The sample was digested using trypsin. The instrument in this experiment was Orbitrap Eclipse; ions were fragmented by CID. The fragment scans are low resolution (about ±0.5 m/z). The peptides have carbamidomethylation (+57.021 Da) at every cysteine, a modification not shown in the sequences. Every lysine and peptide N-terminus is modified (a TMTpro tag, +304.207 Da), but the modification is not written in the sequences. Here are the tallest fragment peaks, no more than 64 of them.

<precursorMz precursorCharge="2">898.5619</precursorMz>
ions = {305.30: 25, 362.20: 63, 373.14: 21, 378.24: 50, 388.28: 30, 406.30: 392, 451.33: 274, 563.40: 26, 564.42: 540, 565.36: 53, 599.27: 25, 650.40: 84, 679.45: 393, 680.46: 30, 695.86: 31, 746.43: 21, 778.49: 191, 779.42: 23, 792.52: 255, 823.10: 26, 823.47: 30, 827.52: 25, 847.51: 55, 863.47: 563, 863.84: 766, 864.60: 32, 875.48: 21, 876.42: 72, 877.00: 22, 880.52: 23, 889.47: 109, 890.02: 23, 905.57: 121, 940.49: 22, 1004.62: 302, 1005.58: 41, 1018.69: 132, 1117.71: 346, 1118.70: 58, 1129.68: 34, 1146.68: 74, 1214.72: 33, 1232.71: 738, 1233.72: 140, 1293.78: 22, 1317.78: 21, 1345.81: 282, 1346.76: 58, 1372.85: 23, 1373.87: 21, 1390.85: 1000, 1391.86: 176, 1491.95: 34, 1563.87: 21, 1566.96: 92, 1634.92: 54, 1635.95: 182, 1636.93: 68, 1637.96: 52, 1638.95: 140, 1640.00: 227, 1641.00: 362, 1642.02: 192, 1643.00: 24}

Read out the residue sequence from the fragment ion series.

The precursor at m/z 898.5619, charge 2+, has a neutral mass of 1795.109 Da.

Series: y; read from: C-terminus; start: water plus a proton (19.018):
y1 451.33: +432.31 = K(+304.21)
y2 564.42: +113.09 = L/I
y3 679.45: +115.03 = D
y4 792.52: +113.07 = L/I
y5 905.57: +113.05 = L/I
y6 1018.69: +113.12 = L/I
y7 1146.68: +127.99 = Q
y8 1293.78: +147.10 = F
y9 1390.85: +97.07 = P
What is left from the last y ion to MH+: 405.27 = T with the terminal +304.21

b ions in order from the N-terminus, measured from a proton (1.007):
b1 406.30: +405.29 = T with the terminal +304.21
b3 650.40: +244.10 = perhaps D + E, or F + P, or L/I + M, or M(+15.99) + P (order unknown)
b4 778.49: +128.09 = Q
b6 1004.62: +226.13 = perhaps E + P, or L/I + L/I (order unknown)
b7 1117.71: +113.09 = L/I
b8 1232.71: +115.00 = D
b9 1345.81: +113.10 = L/I
From the final b ion to the whole peptide (MH+ minus water): 432.30 = K(+304.21)

The matching sequence is TPFQLLIDIK, which has a calculated mass of 1795.110 Da. The steps do not tell L from I, so the letters chosen there are not shown by the ladders.

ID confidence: high, 99%
Ions assigned: {"a1": 378.24, "b1": 406.30, "y1": 451.33, "y2": 564.42, "y2 isotope": 565.36, "b3": 650.40, "y3": 679.45, "y3 isotope": 680.46, "y9 2+": 695.86, "b4": 778.49, "b4 isotope": 779.42, "y4": 792.52, "precursor-H2O 2+": 889.47, "y5": 905.57, "b6": 1004.62, "b6 isotope": 1005.58, "y6": 1018.69, "b7": 1117.71, "b7 isotope": 1118.70, "y7-NH3": 1129.68, "y7": 1146.68, "b8-H2O": 1214.72, "b8": 1232.71, "b8 isotope": 1233.72, "y8": 1293.78, "a9": 1317.78, "b9": 1345.81, "b9 isotope": 1346.76, "y9-H2O": 1372.85, "y9": 1390.85, "y9 isotope": 1391.86}